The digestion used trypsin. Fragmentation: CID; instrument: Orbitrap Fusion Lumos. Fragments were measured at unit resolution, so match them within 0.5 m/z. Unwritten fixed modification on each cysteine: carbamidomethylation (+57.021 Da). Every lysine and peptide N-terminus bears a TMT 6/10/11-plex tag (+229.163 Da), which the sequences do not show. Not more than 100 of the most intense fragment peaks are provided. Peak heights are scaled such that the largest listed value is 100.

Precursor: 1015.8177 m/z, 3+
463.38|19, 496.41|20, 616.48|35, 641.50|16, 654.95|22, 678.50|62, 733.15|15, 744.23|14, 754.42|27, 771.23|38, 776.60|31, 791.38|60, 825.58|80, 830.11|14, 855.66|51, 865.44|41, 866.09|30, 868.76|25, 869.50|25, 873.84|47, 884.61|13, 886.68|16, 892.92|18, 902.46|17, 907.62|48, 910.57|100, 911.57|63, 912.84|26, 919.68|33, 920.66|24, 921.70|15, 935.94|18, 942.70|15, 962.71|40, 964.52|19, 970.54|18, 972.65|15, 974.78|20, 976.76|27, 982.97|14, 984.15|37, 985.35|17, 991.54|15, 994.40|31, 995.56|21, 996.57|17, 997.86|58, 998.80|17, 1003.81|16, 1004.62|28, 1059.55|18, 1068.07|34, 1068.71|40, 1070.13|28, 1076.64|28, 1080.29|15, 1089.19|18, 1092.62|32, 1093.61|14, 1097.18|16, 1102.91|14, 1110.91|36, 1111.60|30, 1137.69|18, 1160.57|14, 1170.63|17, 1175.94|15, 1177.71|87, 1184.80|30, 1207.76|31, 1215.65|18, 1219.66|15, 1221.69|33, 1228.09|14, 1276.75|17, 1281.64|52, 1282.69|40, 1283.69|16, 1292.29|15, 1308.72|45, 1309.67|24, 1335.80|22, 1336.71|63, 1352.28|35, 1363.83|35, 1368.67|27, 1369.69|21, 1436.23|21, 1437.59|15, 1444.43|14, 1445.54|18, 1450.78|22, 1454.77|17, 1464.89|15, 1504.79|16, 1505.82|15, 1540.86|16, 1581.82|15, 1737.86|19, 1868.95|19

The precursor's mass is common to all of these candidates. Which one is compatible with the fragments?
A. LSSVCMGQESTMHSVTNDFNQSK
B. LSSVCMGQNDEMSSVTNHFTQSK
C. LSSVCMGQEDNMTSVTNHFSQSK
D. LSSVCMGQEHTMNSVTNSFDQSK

The answer is C, LSSVCMGQEDNMTSVTNHFSQSK. b and y ions matched in the spectrum: 25 for A, 20 for B, 31 for C and 18 for D.

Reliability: 99%
Peak labels: y2+ 463.38, y4+ 678.50, y5+ 825.58, y6+ 962.71, y7+ 1076.64, y8+ 1177.71, y9+ 1276.75, y10+ 1363.83, y11+ 1464.89, y11++ 733.15, y13++ 855.66, y17++ 1070.13, y19++ 1215.65, y21++ 1308.72, y22++ 1352.28, b4+ 616.48, b5+ 776.60, b6+ 907.62, b7+ 964.52, b8+ 1092.62, b9+ 1221.69, b10+ 1336.71, b11+ 1450.78, b12+ 1581.82, b12++ 791.38, b15+ 1868.95, b18++ 1110.91, b19++ 1184.80, b20++ 1228.09, b21++ 1292.29, b22++ 1335.80, b16-H2O++ 976.76, b8+ isotope 1093.61